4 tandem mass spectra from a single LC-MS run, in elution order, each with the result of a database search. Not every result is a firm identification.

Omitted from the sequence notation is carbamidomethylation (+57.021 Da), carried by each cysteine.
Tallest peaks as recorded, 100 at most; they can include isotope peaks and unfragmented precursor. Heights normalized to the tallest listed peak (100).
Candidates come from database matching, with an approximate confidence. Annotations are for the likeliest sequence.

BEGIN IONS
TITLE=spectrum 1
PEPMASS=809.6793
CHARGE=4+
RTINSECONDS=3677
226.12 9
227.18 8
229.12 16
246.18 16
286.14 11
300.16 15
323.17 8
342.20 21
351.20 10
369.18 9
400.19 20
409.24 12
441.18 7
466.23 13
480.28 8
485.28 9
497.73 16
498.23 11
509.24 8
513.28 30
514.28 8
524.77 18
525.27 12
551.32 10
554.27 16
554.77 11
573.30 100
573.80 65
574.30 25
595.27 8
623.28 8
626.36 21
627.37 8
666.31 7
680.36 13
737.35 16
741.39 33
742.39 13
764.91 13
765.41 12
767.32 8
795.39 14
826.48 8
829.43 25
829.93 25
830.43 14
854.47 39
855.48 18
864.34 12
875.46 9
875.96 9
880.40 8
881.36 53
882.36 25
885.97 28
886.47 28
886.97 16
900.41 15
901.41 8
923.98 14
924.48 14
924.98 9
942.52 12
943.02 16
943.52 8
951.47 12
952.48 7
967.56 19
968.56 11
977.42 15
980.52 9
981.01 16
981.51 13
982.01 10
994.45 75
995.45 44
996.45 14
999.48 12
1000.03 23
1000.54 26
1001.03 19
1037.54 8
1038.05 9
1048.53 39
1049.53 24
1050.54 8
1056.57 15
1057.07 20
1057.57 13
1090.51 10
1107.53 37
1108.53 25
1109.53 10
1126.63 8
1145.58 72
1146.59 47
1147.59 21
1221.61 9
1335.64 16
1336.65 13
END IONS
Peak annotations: none made
Best match: no peptide assigned
Measured neutral mass: 3234.688 Da

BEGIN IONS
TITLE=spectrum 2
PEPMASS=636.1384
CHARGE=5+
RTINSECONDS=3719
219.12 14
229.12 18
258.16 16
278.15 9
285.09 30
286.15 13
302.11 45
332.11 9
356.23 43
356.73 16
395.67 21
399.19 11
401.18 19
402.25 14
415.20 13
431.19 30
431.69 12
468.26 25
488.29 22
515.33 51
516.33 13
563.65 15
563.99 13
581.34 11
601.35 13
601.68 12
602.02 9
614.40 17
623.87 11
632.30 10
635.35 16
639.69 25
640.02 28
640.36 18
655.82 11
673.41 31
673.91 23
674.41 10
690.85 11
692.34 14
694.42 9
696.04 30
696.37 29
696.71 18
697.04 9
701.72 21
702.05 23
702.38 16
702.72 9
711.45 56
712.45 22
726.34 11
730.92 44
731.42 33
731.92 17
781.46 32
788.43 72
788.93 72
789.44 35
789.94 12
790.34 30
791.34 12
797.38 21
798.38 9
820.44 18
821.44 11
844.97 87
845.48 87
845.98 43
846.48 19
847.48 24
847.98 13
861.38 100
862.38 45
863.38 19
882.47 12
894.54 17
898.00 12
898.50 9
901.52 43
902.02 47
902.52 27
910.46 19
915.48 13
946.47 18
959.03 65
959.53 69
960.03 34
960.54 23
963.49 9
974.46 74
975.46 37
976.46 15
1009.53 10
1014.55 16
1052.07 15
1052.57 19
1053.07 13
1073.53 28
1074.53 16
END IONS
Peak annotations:
- 402.25: y3
- 515.33: y4
- 614.40: y5
- 711.45: y6
- 356.23: y6++
- 623.87: y10++
- 673.41: y11++
- 730.92: y12++
- 788.43: y13++
- 844.97: y14++
- 563.65: y14+++
- 901.52: y15++
- 601.35: y15+++
- 959.03: y16++
- 639.69: y16+++
- 1052.07: y17++
- 701.72: y17+++
- 790.34: b6
- 395.67: b6++
- 861.38: b7
- 431.19: b7++
- 974.46: b8
- 1073.53: b9
- 694.42: y6-NH3
- 468.26: b4-CH4SO
- 726.34: b6-CH4SO
- 797.38: b7-CH4SO
- 910.46: b8-CH4SO
- 1009.53: b9-CH4SO
- 219.12: a2
- 946.47: a8
- 229.12: internal-VE
- 258.16: internal-VW-CO
- 286.15: internal-VW
- 302.11: internal-WD
- 401.18: internal-VWD
- 415.20: internal-ERE
- 356.73: y6++ M+1
- 431.69: b7++ M+1
- 516.33: y4 M+1
- 563.99: y14+++ M+1
- 601.68: y15+++ M+1
- 602.02: y15+++ M+2
- 640.02: y16+++ M+1
- 640.36: y16+++ M+2
- 673.91: y11++ M+1
- 674.41: y11++ M+2
- 702.05: y17+++ M+1
- 702.38: y17+++ M+2
- 702.72: y17+++ M+3
- 712.45: y6 M+1
- 731.42: y12++ M+1
- 731.92: y12++ M+2
- 788.93: y13++ M+1
- 789.44: y13++ M+2
- 789.94: y13++ M+3
- 791.34: b6 M+1
- 798.38: b7-CH4SO M+1
- 845.48: y14++ M+1
- 845.98: y14++ M+2
- 846.48: y14++ M+3
- 862.38: b7 M+1
- 863.38: b7 M+2
- 902.02: y15++ M+1
- 902.52: y15++ M+2
- 959.53: y16++ M+1
- 960.03: y16++ M+2
- 960.54: y16++ M+3
- 975.46: b8 M+1
- 976.46: b8 M+2
- 1052.57: y17++ M+1
- 1053.07: y17++ M+2
- 1074.53: b9 M+1
Best match: M[Oxidation]VEREEAIVWDILDDVIREHPVLLNR with an M+1 precursor [0.99]
Calculated monoisotopic mass: 3174.6496 Da
Measured neutral mass: 3175.656 Da (M+1 peak)

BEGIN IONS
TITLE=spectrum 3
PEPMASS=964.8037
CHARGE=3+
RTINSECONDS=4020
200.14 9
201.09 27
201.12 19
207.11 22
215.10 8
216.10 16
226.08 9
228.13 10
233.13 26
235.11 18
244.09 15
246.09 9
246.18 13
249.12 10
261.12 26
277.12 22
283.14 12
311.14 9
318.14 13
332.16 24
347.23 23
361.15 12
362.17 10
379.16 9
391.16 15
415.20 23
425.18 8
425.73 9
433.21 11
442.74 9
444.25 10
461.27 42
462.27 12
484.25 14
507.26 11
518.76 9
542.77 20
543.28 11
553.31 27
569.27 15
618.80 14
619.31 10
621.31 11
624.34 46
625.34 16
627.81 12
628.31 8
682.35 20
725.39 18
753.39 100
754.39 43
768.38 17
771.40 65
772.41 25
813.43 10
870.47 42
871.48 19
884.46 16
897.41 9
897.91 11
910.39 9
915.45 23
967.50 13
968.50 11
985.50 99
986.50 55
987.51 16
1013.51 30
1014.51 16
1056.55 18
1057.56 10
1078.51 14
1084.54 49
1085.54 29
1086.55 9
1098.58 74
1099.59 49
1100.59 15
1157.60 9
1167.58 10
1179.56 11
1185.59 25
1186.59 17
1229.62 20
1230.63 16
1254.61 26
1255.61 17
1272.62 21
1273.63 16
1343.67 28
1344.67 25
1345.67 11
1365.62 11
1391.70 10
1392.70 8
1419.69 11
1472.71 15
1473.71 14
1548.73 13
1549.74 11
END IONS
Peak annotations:
- 246.18: y2
- 347.23: y3
- 461.27: y4
- 624.34: y5
- 771.40: y6
- 870.47: y7
- 985.50: y8
- 1098.58: y9
- 1229.62: y10
- 1343.67: y11
- 1472.71: y12
- 201.09: b2
- 569.27: b5
- 682.35: b6
- 753.39: b7
- 425.73: b8++
- 1013.51: b9
- 507.26: b9++
- 1084.54: b10
- 542.77: b10++
- 1185.59: b11
- 1272.62: b12
- 1419.69: b13
- 1548.73: b14
- 897.41: b16++
- 444.25: y4-NH3
- 967.50: y8-H2O
- 1167.58: b11-H2O
- 1254.61: b12-H2O
- 627.81: b12-H2O++
- 725.39: a7
- 1056.55: a10
- 1157.60: a11
- 1391.70: a13
- 201.12: internal-TV
- 207.11: internal-YA-CO
- 215.10: internal-DV
- 216.10: internal-NT
- 226.08: internal-EN-H2O
- 233.13: internal-PY-CO
- 235.11: internal-YA
- 244.09: internal-EN
- 246.09: internal-NM
- 249.12: internal-FE-CO
- 261.12: internal-PY
- 277.12: internal-FE
- 283.14: internal-FY-CO
- 311.14: internal-FY
- 332.16: internal-APY
- 361.15: internal-YNT-H2O
- 362.17: internal-DVF
- 379.16: internal-YNT
- 391.16: internal-FEN
- 425.18: internal-FYN
- 433.21: internal-PYAT
- 553.31: internal-PDRIA
- 462.27: y4 M+1
- 543.28: b10++ M+1
- 625.34: y5 M+1
- 628.31: b12-H2O++ M+1
- 754.39: b7 M+1
- 772.41: y6 M+1
- 871.48: y7 M+1
- 897.91: b16++ M+1
- 968.50: y8-H2O M+1
- 986.50: y8 M+1
- 987.51: y8 M+2
- 1014.51: b9 M+1
- 1057.56: a10 M+1
- 1085.54: b10 M+1
- 1086.55: b10 M+2
- 1099.59: y9 M+1
- 1100.59: y9 M+2
- 1186.59: b11 M+1
- 1230.63: y10 M+1
- 1255.61: b12-H2O M+1
- 1273.63: b12 M+1
- 1344.67: y11 M+1
- 1345.67: y11 M+2
- 1392.70: a13 M+1
- 1473.71: y12 M+1
- 1549.74: b14 M+1
Best match: AEPDRIAPYATSFENMLDVFYNTVK with an M+1 precursor [0.99]
Calculated monoisotopic mass: 2890.3847 Da
Measured neutral mass: 2891.389 Da (M+1 peak)

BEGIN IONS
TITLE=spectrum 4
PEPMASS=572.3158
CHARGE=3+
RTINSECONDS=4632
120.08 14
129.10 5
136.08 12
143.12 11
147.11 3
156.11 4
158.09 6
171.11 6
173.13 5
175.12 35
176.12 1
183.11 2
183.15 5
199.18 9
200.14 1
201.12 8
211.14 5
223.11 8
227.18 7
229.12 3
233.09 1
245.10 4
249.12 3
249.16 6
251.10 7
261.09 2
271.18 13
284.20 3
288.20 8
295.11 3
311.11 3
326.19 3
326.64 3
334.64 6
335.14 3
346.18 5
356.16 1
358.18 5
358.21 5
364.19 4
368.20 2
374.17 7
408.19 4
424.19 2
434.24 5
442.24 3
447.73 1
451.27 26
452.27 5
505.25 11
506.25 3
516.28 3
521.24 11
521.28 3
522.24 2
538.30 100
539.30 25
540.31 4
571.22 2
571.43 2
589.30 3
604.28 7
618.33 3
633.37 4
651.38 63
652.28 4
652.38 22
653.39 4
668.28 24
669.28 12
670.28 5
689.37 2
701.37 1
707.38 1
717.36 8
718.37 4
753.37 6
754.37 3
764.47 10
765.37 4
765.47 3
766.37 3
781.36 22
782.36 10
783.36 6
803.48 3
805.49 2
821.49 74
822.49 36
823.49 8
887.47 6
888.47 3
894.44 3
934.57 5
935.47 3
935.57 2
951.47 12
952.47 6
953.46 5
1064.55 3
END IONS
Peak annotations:
- 175.12: y1
- 288.20: y2
- 451.27: y3
- 538.30: y4
- 651.38: y5
- 326.19: y5++
- 764.47: y6
- 821.49: y7
- 934.57: y8
- 261.09: b2
- 374.17: b3
- 521.24: b4
- 668.28: b5
- 781.36: b6
- 894.44: b7
- 951.47: b8
- 1064.55: b9
- 158.09: y1-NH3
- 271.18: y2-NH3
- 434.24: y3-NH3
- 521.28: y4-NH3
- 633.37: y5-H2O
- 803.48: y7-H2O
- 356.16: b3-H2O
- 604.28: b5-CH4SO
- 717.36: b6-CH4SO
- 887.47: b8-CH4SO
- 233.09: a2
- 346.18: a3
- 753.37: a6
- 143.12: internal-LG-CO
- 171.11: internal-LG
- 173.13: internal-LS-CO
- 183.11: internal-LS-H2O
- 183.15: internal-PL-CO
- 199.18: internal-LL-CO
- 201.12: internal-LS
- 211.14: internal-PL
- 223.11: internal-SY-CO
- 227.18: internal-LL
- 251.10: internal-SY
- 284.20: internal-LLG
- 295.11: internal-FM[Oxidation]
- 358.21: internal-PLF
- 364.19: internal-LSY
- 408.19: internal-LFM[Oxidation]
- 505.25: internal-PLFM[Oxidation]
- 618.33: internal-PLFM[Oxidation]L
- 120.08: Imm-F
- 136.08: Imm-Y
- 176.12: y1 M+1
- 452.27: y3 M+1
- 506.25: internal-PLFM[Oxidation] M+1
- 522.24: b4 M+1
- 539.30: y4 M+1
- 540.31: y4 M+2
- 652.38: y5 M+1
- 653.39: y5 M+2
- 669.28: b5 M+1
- 718.37: b6-CH4SO M+1
- 754.37: a6 M+1
- 765.47: y6 M+1
- 782.36: b6 M+1
- 783.36: b6 M+2
- 822.49: y7 M+1
- 823.49: y7 M+2
- 888.47: b8-CH4SO M+1
- 935.57: y8 M+1
- 952.47: b8 M+1
Best match: M[Dioxidation]PLFM[Oxidation]LLGLLSYLR [0.90]
Calculated monoisotopic mass: 1713.9198 Da
Measured neutral mass: 1713.926 Da

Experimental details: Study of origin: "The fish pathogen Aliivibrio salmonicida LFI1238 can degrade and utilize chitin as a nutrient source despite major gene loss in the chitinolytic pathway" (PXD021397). Source organism: Aliivibrio salmonicida LFI1238. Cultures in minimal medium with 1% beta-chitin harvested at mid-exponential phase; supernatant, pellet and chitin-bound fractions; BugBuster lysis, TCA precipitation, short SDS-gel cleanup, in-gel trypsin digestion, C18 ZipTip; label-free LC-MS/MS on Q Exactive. Sample details: strain: LFI1238; medium: minimal medium with 1% beta-chitin as sole carbon source; time: mid-exponential phase. Digestion enzyme: trypsin. Instrument used: Q Exactive. Fragmentation used: HCD.